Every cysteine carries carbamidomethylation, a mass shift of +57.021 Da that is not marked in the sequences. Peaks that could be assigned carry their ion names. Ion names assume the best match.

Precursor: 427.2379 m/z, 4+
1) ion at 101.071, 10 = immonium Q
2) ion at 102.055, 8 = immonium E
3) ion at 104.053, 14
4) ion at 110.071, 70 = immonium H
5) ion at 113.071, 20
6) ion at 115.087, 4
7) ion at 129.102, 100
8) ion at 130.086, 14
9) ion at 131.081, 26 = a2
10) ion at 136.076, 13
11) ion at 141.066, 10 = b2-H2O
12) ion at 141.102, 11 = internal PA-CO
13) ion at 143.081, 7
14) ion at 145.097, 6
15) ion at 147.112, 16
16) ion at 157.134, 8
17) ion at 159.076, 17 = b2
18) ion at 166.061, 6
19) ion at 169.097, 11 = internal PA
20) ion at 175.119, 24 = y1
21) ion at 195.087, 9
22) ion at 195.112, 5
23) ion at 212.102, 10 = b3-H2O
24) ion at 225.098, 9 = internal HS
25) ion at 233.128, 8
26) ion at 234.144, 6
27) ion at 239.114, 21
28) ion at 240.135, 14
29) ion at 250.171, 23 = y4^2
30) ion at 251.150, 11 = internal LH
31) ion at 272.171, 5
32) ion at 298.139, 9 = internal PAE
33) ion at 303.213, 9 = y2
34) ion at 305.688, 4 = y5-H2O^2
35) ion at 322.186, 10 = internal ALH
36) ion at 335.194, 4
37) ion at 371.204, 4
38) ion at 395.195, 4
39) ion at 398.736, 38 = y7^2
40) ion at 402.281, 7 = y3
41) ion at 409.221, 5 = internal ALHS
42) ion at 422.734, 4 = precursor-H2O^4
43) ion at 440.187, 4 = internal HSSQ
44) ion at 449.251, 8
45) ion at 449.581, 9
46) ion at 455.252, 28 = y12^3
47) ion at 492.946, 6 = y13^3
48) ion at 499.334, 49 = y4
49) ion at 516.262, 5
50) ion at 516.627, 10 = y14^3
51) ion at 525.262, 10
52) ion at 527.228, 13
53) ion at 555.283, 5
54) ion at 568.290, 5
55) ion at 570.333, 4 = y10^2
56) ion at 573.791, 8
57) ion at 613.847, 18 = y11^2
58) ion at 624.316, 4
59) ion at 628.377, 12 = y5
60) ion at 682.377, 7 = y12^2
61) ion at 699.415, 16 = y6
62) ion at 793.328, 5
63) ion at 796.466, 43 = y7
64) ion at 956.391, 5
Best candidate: GTALHSSQKPAEPVKR [very high]
Chemical formula: C73H124N24O23
Calculated mass: 1704.9271 Da
Matched intensity: 59%
Protein: Serine/threonine-protein kinase 25 (STK25, O00506)
Neutral mass: 1704.922 Da
Order not fixed by the main ion series: G1-T2, S7-K9

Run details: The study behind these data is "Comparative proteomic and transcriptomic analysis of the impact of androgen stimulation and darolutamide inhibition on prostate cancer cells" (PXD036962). The specimen is from Homo sapiens. Conditions of this sample: strain: VCaP; material: prostate cancer cell line. Proteolytic enzyme: trypsin. Recorded with HCD fragmentation (instrument: Q Exactive Plus).